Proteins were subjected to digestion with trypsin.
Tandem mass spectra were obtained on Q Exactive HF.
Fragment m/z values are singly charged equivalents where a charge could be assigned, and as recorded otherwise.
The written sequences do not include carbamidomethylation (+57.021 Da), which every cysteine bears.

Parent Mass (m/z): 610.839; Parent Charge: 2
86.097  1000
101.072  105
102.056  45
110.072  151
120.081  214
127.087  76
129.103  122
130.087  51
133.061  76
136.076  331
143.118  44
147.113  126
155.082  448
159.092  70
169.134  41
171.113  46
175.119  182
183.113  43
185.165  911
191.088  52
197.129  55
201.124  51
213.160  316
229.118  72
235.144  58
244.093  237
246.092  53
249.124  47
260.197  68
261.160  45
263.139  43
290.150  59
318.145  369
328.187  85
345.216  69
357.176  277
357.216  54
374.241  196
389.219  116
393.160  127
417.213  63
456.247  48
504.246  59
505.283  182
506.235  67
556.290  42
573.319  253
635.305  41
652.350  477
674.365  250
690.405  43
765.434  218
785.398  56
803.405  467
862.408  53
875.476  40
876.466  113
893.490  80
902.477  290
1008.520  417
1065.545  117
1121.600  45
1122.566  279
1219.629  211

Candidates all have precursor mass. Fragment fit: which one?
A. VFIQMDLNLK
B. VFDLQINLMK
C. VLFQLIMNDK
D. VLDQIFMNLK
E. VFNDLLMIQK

D = VLDQIFMNLK.

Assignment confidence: confident
Ions assigned: immonium L/I at 86.097, a2 at 185.165, y5 at 652.350, y8 at 1008.520, b2 at 213.160, int LDQ at 357.176, int DQ at 244.093, y6 at 765.434, immonium F at 120.081, y3 at 374.241, y4 at 505.283, int FMN at 393.160, y1 at 147.113, y1-H2O at 129.103, int QIF at 389.219, y7-NH3 at 876.466, immonium Q at 101.072, b3 at 328.187, y7 at 893.490, int LD at 229.118, y2 at 260.197, int DQIF at 504.246, y3-NH3 at 357.216, int MN at 246.092, int LD-CO at 201.124, y1-NH3 at 130.087, b4 at 456.247, int IF at 261.160, y9 at 1121.600